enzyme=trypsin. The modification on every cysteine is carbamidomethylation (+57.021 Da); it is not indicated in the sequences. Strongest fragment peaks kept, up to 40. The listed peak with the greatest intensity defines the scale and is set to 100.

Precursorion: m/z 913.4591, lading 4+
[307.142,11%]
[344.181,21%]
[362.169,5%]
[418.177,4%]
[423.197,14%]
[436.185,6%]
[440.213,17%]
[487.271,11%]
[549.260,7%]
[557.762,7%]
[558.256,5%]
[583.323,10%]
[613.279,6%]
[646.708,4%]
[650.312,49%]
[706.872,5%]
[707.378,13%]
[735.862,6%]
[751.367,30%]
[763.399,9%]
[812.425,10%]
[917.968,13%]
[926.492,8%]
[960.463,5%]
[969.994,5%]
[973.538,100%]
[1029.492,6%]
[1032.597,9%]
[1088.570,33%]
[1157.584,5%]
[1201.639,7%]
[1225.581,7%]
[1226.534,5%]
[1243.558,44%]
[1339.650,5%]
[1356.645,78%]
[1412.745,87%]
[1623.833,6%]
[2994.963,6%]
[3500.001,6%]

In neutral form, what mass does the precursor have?
Using (m/z − 1.00728) × 4, the mass is 3649.807 Da.

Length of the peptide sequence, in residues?
Residue count: 31.

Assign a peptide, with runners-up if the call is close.
TPYIFEYNSQLLEAFPNPNPNLDPLITLECK
P(correct): 0.99
Other possibilities: nothing close

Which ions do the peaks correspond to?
[(307.142, "y2 +CK"), (436.185, "y3 +E"), (549.260, "y4 +L"), (650.312, "y5 +T"), (763.399, "y6 +I"), (973.538, "y8 +PL"), (487.271, "y8²⁺"), (1088.570, "y9 +D"), (1201.639, "y10 +L"), (1412.745, "y12 +PN"), (706.872, "y12²⁺"), (1623.833, "y14 +PN"), (812.425, "y14²⁺"), (917.968, "y16²⁺ +PN"), (362.169, "b3 +TPY"), (751.367, "b6 +IFE"), (1243.558, "b10"), (1356.645, "b11 +L"), (418.177, "y3-H2O"), (1226.534, "b10-NH3"), (344.181, "internal-TLE"), (423.197, "internal-PNPN"), (440.213, "internal-PNLD")]

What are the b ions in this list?
b3, b6, b10 and b11.